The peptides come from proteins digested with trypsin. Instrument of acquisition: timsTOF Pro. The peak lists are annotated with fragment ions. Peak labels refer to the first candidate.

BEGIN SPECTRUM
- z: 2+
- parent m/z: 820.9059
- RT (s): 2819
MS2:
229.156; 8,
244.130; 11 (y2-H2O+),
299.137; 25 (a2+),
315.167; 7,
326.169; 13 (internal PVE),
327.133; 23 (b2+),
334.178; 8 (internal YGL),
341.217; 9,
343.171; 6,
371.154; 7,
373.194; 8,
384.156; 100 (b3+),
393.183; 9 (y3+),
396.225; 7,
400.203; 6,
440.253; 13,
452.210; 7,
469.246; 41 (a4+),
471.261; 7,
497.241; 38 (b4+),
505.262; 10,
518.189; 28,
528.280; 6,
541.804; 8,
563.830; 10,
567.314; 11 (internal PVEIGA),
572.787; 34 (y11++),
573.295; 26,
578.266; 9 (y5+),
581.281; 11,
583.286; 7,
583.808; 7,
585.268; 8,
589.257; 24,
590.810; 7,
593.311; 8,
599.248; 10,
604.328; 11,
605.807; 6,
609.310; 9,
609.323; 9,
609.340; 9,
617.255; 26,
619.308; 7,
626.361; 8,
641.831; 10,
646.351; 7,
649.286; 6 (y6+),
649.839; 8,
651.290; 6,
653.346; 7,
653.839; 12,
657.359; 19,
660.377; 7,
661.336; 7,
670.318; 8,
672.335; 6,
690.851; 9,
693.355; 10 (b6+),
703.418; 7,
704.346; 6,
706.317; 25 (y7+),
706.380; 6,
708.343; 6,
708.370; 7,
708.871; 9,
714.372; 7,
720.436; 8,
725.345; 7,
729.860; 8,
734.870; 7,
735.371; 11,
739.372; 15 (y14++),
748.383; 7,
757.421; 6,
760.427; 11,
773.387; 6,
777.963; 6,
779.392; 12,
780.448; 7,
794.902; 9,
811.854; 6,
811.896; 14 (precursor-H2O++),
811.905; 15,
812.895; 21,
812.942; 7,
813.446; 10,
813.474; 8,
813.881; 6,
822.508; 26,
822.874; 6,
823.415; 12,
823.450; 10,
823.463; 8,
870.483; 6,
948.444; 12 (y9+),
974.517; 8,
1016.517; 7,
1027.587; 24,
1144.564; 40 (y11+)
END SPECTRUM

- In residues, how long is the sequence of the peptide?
  15 residues in total.

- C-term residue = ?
  Lysine (K)

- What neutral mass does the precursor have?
  The expression (m/z − 1.00728) × 2 evaluates to 1639.797 Da.

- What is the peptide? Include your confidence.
    YYGLPVEIGAGQMDK (prob. 0.99)

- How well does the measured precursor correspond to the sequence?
  We calculate m/z 820.9031, so the error is +3.4 ppm.

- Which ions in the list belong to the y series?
  y3, y5, y6, y7, y9, y11 and y14.

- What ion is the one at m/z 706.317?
  m/z 706.317 is labelled y7+, which refers to the last 7 residues (GAGQMDK), charge 1+.